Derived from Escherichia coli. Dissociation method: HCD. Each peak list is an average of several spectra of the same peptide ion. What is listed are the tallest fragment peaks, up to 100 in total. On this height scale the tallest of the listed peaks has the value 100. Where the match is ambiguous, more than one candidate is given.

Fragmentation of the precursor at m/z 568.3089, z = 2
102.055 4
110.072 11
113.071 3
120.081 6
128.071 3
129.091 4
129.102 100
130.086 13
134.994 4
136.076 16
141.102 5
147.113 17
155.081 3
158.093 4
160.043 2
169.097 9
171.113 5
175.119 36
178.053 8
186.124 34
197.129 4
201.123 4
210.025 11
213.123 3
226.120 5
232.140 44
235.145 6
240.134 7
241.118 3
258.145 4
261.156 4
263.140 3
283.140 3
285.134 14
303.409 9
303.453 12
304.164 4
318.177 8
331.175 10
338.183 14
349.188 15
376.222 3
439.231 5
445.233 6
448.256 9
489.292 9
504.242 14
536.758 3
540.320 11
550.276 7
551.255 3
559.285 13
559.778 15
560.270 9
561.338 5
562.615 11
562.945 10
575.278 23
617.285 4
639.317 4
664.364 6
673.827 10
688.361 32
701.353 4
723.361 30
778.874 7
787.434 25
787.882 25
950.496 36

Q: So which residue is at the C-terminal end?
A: That is lysine (K).

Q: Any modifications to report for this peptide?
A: None to report.

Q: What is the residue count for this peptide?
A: Peptide length = 11 residues.

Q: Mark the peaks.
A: 147.113 (y1 +K), 261.156 (y2 +N), 318.177 (y3 +G), 504.242 (y5 +GE), 575.278 (y6 +A), 688.361 (y7 +L), 787.434 (y8 +V), 950.496 (y9 +Y), 186.124 (b2 +GK), 349.188 (b3 +Y), 448.256 (b4 +V), 561.338 (b5 +L), 129.102 (y1-H2O), 130.086 (y1-NH3), 169.097 (b2-NH3), 331.175 (b3-H2O), 376.222 (int. YVL), 102.055 (E immonium), 136.076 (Y immonium)

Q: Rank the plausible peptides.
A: GKYVLAGEGNK
Est. probability: 99%